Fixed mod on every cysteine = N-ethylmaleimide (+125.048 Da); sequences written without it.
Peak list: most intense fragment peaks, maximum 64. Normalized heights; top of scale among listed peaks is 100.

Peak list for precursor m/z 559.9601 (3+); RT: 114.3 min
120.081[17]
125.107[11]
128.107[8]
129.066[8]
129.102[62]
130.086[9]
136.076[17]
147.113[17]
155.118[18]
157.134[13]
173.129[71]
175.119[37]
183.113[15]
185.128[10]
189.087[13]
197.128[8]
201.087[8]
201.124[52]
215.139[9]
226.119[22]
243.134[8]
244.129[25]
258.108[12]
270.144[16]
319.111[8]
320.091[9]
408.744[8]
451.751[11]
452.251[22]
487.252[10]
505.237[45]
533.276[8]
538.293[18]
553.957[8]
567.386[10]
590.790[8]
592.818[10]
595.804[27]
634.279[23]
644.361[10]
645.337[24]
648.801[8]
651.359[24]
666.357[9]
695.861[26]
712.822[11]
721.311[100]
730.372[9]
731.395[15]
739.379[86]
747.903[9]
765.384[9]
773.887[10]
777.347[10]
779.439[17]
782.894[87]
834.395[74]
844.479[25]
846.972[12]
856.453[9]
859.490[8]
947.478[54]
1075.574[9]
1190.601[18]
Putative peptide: LSSTVDKLLSESNER
Confidence in the match: 0.99
Precursor error: +0.2 ppm | Explained intensity: 64% | Backbone bonds with an ion: 12 of 14 | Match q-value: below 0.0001 | Taxon: Drosophila melanogaster | Measured neutral mass: 1676.858 Da | Residues the ladder does not order: S12-E14
Fragment assignments:
m/z 721.311: y6
m/z 782.894: y14++
m/z 739.379: y13++
m/z 834.395: y7
m/z 173.129: a2
m/z 947.478: y8
m/z 201.124: b2
m/z 505.237: y4
m/z 175.119: y1
m/z 595.804: y10++
m/z 695.861: y12++
m/z 844.479: b8
m/z 244.129: DK internal
m/z 645.337: y11++
m/z 634.279: y5
m/z 538.293: y9++
m/z 1190.601: y10
m/z 270.144: b3-H2O
m/z 183.113: b2-H2O
m/z 731.395: b7
m/z 189.087: ST internal
m/z 773.887: y14-H2O++
m/z 730.372: y13-H2O++
m/z 1075.574: y9
m/z 553.957: parent-H2O+++

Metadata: Organism(s): Drosophila melanogaster. Recorded for this sample: strain: S2R+; material: cells; genotype: control knockdown (lacZ dsRNA). Enzyme: trypsin. Which instrument and fragmentation? Q Exactive Plus and HCD.